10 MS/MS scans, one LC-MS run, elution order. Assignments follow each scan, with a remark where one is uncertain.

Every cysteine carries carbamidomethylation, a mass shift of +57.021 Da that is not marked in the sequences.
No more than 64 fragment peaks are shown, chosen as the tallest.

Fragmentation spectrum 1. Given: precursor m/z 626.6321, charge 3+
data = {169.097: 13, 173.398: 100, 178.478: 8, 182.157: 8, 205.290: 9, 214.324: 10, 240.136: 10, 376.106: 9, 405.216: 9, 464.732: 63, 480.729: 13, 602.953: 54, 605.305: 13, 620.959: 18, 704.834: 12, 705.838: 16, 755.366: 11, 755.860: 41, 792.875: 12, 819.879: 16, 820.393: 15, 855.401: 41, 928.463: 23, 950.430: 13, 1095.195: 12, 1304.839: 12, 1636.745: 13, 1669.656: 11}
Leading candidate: APAQ(+0.98)TGQASHPPM(+15.99)TPVDR
Match confidence: moderate, 70%
Also possible: APAQTGQ(+0.98)ASHPPM(+15.99)TPVDR - very low, 5%
These differ only in where the modification sits.
Ion assignments under the best match: 464.732 [y8^2] | 602.953 [y17^3] | 855.401 [y16^2] | 928.463 [y8] | 620.959 [prec-NH3^3] | 819.879 [y15^2] | 950.430 [b10] | 169.097 [b2] | 704.834 [y13^2] | 755.366 [y14^2] | 240.136 [b3]

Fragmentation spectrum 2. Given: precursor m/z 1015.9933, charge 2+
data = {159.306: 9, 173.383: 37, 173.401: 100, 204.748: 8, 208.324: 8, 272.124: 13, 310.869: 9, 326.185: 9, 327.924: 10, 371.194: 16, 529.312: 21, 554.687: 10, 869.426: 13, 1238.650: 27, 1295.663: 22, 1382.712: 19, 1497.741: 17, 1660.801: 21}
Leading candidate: AAEVYDSGPNAQAEVGPVTR
Match confidence: high, 90%
Modifications: none; Protein: Leucine-binding protein domain-containing protein (FEAC_21700, A0A0D8FSZ8); Termini: one end was not made by the enzyme; Residues the ladder does not order: A1-E3, P9-V15, G16-R20
Ion assignments: 1238.650 [y12] | 1295.663 [y13] | 529.312 [y5] | 1660.801 [y16] | 1382.712 [y14] | 1497.741 [y15] | 371.194 [b4] | 272.124 [b3]

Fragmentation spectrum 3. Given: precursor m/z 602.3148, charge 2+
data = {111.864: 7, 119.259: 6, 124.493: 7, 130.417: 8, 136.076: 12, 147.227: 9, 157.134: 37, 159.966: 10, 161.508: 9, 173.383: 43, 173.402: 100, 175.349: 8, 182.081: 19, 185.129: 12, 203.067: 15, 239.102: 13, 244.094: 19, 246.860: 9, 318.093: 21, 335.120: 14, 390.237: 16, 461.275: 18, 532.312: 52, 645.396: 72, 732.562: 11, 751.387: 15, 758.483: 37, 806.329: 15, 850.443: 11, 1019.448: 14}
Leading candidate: SDDQLIAAATAK
Match confidence: very high, 99%
Modifications: none; Protein: Acyl-CoA dehydrogenase (acdA1, A0A0D8FY89); Termini: one end was not made by the enzyme; Residues the ladder does not order: S1-D2, A9-K12
Ion assignments: 645.396 [y7] | 532.312 [y6] | 758.483 [y8] | 318.093 [b3] | 461.275 [y5] | 390.237 [y4] | 203.067 [b2]

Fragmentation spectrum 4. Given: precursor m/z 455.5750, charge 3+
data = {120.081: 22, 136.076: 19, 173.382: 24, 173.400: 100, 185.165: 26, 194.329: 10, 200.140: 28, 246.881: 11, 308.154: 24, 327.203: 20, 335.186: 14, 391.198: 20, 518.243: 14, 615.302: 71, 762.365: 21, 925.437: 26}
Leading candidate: IVNLYFPGAHPH
Match confidence: high, 90%
Modifications: none; Protein: Tyrosine recombinase XerC (xerC2, A0A0D8FWF4); Termini: one end was not made by the enzyme; Residues the ladder does not order: I1-N3, G8-H12
Ion assignments: 615.302 [y6] | 185.165 [a2] | 925.437 [y8] | 308.154 [y6^2] | 120.081 [immonium F] | 762.365 [y7] | 327.203 [b3] | 391.198 [int(NLY)] | 136.076 [immonium Y] | 518.243 [y5]

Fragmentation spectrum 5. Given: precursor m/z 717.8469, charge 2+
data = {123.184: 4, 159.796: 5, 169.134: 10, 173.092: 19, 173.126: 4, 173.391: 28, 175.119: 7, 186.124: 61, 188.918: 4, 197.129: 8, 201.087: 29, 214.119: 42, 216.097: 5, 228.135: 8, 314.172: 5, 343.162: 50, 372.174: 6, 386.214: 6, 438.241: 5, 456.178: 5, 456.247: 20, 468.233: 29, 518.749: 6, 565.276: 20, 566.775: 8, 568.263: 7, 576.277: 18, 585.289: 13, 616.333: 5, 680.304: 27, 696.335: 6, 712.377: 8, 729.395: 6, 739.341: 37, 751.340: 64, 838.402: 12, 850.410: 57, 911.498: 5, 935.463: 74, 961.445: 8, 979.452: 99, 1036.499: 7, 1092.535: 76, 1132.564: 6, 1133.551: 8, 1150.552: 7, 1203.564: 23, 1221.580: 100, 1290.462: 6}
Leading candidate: NVEIEVADFNER
Match confidence: very high, 99%
Modifications: none; Protein: T4-like virus tail tube protein gp19 (FEAC_09130, A0A0D8FVS7); Termini: one end was not made by the enzyme; Residues the ladder does not order: N1-V2, F9-E11
Ion assignments: 1221.580 [y10] | 979.452 [y8] | 1092.535 [y9] | 751.340 [y6] | 186.124 [a2] | 850.410 [y7] | 343.162 [b3] | 214.119 [b2] | 680.304 [y5] | 1203.564 [y10-H2O] | 456.247 [b4] | 565.276 [y4] | 585.289 [b5] | 961.445 [y8-H2O] | 175.119 [y1] | 568.263 [b5-NH3] | 438.241 [b4-H2O]

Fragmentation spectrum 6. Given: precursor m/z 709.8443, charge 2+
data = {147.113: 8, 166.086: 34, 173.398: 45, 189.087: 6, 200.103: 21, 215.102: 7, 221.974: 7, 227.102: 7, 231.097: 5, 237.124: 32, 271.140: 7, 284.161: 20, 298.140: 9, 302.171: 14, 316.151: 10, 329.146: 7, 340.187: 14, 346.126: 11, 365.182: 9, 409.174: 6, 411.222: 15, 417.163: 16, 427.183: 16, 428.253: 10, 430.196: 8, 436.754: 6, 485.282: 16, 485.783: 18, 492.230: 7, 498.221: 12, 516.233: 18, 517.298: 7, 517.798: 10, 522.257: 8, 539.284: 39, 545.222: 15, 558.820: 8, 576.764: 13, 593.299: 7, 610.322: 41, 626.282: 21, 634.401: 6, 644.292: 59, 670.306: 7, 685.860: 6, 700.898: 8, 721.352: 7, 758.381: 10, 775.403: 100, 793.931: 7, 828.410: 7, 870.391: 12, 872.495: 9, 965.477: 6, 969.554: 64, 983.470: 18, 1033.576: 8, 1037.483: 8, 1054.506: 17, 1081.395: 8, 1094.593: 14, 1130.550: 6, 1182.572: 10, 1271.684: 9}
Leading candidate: VDTEAQPELAQAF
Match confidence: very high, 99%
Modifications: none; Protein: Thioredoxin (trxC, A0A0D8FYM1); Termini: one end was not made by the enzyme; Residues the ladder does not order: V1-D2, E4-A5, P7-E8
Ion assignments: 775.403 [y7] | 644.292 [b6] | 610.322 [int(PELAQA)] | 539.284 [int(PELAQ)] | 166.086 [y1] | 237.124 [y2] | 200.103 [int(AQ)] | 626.282 [b6-H2O] | 983.470 [b9] | 516.233 [b5] | 1054.506 [b10] | 417.163 [int(DTEA)] | 427.183 [b4-H2O] | 411.222 [int(PELA)] | 340.187 [int(PEL)] | 498.221 [b5-H2O] | 870.391 [b8] | 346.126 [int(DTE)] | 1182.572 [b11] | 316.151 [b3] | 758.381 [y7-NH3] | 365.182 [y3] | 298.140 [b3-H2O] | 430.196 [int(TEAQ)] | 1037.483 [b10-NH3] | 215.102 [b2] | 227.102 [int(PE)] | 329.146 [int(EAQ)] | 271.140 [int(AQA)] | 231.097 [int(TE)]

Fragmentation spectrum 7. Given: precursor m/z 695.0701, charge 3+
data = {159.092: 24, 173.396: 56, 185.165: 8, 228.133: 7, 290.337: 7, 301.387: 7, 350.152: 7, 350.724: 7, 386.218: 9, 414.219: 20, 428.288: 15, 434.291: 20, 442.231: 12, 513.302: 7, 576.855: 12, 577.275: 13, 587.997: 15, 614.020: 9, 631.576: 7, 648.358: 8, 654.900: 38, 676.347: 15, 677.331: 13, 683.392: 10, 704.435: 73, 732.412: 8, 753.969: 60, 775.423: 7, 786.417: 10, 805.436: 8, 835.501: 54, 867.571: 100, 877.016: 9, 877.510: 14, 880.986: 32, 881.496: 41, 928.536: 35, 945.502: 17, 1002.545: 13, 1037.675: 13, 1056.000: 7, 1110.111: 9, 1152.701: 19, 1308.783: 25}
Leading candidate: GGIWYVVGVN(+0.98)GLPITKPLAK
Match confidence: high, 90%
Modifications: deamidation on N10; Protein: Lipoprotein (FEAC_11300, A0A0D8FY41); Residues the ladder does not order: G1-I3, G8-V9, G11-L12, P13-K16, P17-K20
Ion assignments: 867.571 [y8] | 704.435 [y14^2] | 753.969 [y15^2] | 835.501 [y16^2] | 654.900 [y13^2] | 928.536 [y17^2] | 1308.783 [y13] | 159.092 [immonium W] | 414.219 [b4] | 434.291 [y8^2] | 1152.701 [y11] | 676.347 [b6] | 428.288 [y4] | 577.275 [b5] | 1037.675 [y10] | 576.855 [y11^2] | 386.218 [a4] | 350.152 [int(WY)] | 775.423 [b7] | 228.133 [b3]

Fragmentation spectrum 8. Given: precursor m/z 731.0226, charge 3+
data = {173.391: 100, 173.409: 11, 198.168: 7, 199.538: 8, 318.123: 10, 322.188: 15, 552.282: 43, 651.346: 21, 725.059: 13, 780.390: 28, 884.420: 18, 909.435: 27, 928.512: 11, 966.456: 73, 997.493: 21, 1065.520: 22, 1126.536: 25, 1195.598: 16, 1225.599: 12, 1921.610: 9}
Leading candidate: GIGNEGAGEVIEVGEEVTEFR
Match confidence: high, 90%
Modifications: none; Protein: Quinone oxidoreductase 1 (qorA, A0A0D8FQQ3); Termini: one end was not made by the enzyme; Residues the ladder does not order: G1-V10, T18-E19, F20-R21
Ion assignments: 966.456 [y8] | 552.282 [y4] | 780.390 [y6] | 909.435 [y7] | 1126.536 [b12] | 1065.520 [y9] | 997.493 [b11] | 651.346 [y5] | 884.420 [b10] | 322.188 [y2] | 1225.599 [b13]

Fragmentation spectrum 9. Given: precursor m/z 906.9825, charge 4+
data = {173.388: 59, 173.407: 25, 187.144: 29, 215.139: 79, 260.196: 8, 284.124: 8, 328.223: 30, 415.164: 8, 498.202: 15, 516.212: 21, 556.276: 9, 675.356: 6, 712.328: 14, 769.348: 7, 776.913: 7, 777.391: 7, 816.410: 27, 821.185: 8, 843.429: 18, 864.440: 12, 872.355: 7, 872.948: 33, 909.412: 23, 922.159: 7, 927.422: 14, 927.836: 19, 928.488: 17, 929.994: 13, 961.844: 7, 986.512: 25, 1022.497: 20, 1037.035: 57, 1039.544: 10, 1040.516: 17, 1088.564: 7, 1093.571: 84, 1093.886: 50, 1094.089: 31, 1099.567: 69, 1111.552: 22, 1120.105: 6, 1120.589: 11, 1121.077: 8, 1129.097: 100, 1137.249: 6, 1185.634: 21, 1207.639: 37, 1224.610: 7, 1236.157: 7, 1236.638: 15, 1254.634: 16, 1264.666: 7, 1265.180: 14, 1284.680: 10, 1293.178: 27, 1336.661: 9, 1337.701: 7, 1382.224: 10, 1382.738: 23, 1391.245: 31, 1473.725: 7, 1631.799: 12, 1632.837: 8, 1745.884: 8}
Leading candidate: TLIPGEMTPVGGTIALTNIIGTHEPFVDQFDVLK selected as M+1
Match confidence: very high, 99%
Modifications: none; Protein: Uncharacterized protein (FEAC_24340, A0A0D8FRA0); Residues the ladder does not order: T1-L2, P4-T8, P9-V10, N18-I19, G21-T22, P25-V27, D28-V32, L33-K34
Ion assignments: 1129.097 [y20^2] | 1093.571 [y19^2] | 215.139 [b2] | 1099.567 [y31^3] | 1037.035 [y18^2] | 1207.639 [y10] | 872.948 [y15^2] | 1391.245 [y26^2] | 328.223 [b3] | 187.144 [a2] | 816.410 [y14^2] | 1293.178 [y24^2] | 986.512 [y17^2] | 1382.738 [y26-NH3^2] | 516.212 [int(PGEMT)] | 1185.634 [y21^2] | 927.836 [y26^3] | 843.429 [b8] | 1254.634 [b13] | 1236.638 [b13-H2O] | 864.440 [y7] | 1631.799 [y14] | 1120.589 [y20-NH3^2] | 1039.544 [b10] | 1382.224 [y26-H2O^2] | 1284.680 [y24-NH3^2] | 1336.661 [y11] | 284.124 [int(PGE)] | 415.164 [int(PGEM)] | 260.196 [y2] | 1236.157 [y22^2] | 1264.666 [y23^2] | 1473.725 [y12] | 1137.249 [y32^3] | 1120.105 [y20-H2O^2]

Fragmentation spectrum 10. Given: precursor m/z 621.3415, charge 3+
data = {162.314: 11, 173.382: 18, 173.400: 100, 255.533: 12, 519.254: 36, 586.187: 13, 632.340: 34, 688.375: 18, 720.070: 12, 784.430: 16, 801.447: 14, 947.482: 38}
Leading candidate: LANFEIILSDLLDQTR selected as M+1
Match confidence: high, 90%
Modifications: none; Protein: F0F1 ATP synthase subunit B (FEAC_08010, A0A0D8FYF9); Residues the ladder does not order: L1-I6, S9-L11, D13-R16
Ion assignments: 947.482 [y8] | 519.254 [y4] | 632.340 [y5] | 688.375 [b6] | 784.430 [b7-NH3] | 801.447 [b7]

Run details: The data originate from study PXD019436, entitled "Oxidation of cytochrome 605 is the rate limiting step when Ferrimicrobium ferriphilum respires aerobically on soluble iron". The sample comes from Ferrimicrobium acidiphilum DSM 19497. The sample: run type: fraction series; strain: DSM 19497; material: cells; fraction: basic reverse phase fraction 04. Digestion was done with trypsin. Spectra were recorded on Orbitrap Fusion using HCD fragmentation.